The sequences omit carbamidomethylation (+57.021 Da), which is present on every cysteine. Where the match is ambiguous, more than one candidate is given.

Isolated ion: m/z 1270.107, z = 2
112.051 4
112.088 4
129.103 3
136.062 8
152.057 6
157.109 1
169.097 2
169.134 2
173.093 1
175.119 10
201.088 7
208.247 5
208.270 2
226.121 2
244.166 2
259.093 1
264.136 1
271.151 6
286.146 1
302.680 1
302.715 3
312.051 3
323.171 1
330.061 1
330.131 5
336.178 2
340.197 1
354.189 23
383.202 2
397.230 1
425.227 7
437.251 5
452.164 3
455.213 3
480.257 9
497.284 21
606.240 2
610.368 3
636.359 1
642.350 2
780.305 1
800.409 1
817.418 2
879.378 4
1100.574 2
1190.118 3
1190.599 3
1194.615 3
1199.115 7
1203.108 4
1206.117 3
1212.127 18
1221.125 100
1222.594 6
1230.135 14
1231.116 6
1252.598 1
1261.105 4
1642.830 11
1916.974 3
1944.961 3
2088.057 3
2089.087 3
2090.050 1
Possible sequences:
1. RNT(+79.97)ATSSVPSSGITSSSSAALPPQR (fairly confident)
Formula: C100H172N33O42P
Calculated monoisotopic mass: 2538.2075 Da
Intensity explained: 60%
Measured neutral mass: 2538.199 Da
Residues whose order the peaks leave open: R1-N2, A4-V8, P9-T14, S15-A20, P22-Q24
Matched peaks: {"175.12": "y1", "497.28": "y4", "610.37": "y5", "1100.57": "y11", "1642.83": "y17", "2088.06": "y22", "271.15": "b2", "452.16": "b3", "157.11": "y1-H2O", "383.20": "y3-NH3", "480.26": "y4-NH3", "354.19": "b3-H3PO4", "425.23": "b4-H3PO4", "606.24": "b5-H2O", "780.31": "b7-H2O", "879.38": "b8-H2O", "1944.96": "b21-H3PO4", "1221.13": "precursor-H3PO4 2+", "1261.11": "precursor-H2O 2+", "173.09": "internal AT", "226.12": "internal PQ", "323.17": "internal PPQ", "112.09": "imm. R-NH3"}

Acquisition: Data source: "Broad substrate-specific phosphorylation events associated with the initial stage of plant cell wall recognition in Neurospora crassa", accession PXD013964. The origin of the sample is Neurospora crassa. The sample was digested using trypsin. MS instrument: Q Exactive.